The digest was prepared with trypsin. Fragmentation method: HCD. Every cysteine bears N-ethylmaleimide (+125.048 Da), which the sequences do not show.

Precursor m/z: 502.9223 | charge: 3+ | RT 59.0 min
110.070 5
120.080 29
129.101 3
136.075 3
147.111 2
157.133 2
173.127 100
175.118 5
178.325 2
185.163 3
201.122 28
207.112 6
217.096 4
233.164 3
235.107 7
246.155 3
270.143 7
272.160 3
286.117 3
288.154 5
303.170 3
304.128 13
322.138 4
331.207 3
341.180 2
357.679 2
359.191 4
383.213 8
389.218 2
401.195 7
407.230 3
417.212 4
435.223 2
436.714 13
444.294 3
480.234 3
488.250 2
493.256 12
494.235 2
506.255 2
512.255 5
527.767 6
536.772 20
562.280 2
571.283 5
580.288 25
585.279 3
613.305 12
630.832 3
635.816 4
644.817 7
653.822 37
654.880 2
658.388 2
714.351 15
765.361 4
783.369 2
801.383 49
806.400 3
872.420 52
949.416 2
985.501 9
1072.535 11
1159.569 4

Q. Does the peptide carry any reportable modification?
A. The answer is no.

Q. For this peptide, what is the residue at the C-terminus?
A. The residue is arginine (R).

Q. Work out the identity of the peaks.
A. [(110.070, "H immonium"), (120.080, "F immonium"), (173.127, "a2"), (175.118, "y1"), (201.122, "b2"), (207.112, "int FS-CO"), (217.096, "int FS-H2O"), (235.107, "int FS"), (246.155, "y2"), (270.143, "int SSL-H2O"), (272.160, "int SLA"), (288.154, "int SSL"), (304.128, "int FSS-H2O"), (322.138, "int FSS"), (357.679, "y6++"), (359.191, "int SSLA"), (383.213, "y3"), (401.195, "y7++"), (407.230, "a4"), (417.212, "b4-H2O"), (435.223, "b4"), (436.714, "y8++"), (493.256, "y9++"), (512.255, "y4"), (527.767, "y10-H2O++"), (536.772, "y10++"), (571.283, "y11-H2O++"), (580.288, "y11++"), (613.305, "y5"), (644.817, "y12-H2O++"), (653.822, "y12++"), (714.351, "y6"), (783.369, "y7-H2O"), (801.383, "y7"), (872.420, "y8"), (985.501, "y9"), (1072.535, "y10"), (1159.569, "y11")]

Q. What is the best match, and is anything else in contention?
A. SLFSSLASTTEHAR (near certain, 99%)

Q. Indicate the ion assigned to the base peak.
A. m/z 173.127 is identified as a2, representing the first 2 residues (SL), charge 1+, minus CO.

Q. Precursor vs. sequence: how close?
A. We calculate m/z 502.9231, so the error is -1.6 ppm.

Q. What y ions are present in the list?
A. y1, y2, y3, y4, y5, y6, y7, y8, y9, y10, y11 and y12.

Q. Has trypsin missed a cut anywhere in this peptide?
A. Zero missed sites.